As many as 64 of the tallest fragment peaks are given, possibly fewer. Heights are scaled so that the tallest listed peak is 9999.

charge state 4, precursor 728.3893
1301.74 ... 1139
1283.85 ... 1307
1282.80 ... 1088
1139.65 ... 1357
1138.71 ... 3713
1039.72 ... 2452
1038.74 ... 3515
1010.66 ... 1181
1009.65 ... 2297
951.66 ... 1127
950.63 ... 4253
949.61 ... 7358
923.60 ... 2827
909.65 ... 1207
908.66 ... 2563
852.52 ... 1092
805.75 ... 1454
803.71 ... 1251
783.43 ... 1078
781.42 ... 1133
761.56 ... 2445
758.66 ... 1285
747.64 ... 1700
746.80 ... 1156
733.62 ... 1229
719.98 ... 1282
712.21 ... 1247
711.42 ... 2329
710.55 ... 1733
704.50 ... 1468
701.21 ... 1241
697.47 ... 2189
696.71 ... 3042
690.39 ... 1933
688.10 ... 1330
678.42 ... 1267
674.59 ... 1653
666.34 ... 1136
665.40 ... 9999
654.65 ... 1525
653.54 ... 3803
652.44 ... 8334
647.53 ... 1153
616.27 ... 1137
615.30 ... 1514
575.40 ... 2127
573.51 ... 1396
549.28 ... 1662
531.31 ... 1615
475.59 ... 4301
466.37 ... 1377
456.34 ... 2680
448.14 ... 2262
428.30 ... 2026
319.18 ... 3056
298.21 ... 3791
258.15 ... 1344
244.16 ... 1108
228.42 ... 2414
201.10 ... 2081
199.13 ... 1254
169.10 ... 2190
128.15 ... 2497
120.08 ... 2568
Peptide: EAFPDRPLLQDPLLAEGVPAEPVPPSR (highly likely, 90%)
Formula: C132H208N34O40 | Bonds covered: 9 of 26 | Species: Toxoplasma gondii | Measured neutral mass: 2909.528 Da
Fragment ions: 120.08 immonium F, 201.10 b2, 244.16 y2-H2O, 456.34 y4, 475.59 y9^2, 652.44 y6, 690.39 b12^2, 781.42 y7, 803.71 b14^2, 852.52 y8, 949.61 y9, 950.63 y9 13C, 1282.80 b11

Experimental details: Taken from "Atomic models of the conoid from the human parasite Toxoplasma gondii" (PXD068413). This one is from Toxoplasma gondii. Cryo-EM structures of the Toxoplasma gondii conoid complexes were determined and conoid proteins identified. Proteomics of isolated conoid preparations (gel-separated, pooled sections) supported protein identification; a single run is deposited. Protein digestion was performed with trypsin. MS instrument: Orbitrap Eclipse. Fragment m/z values are accurate only to about 0.5.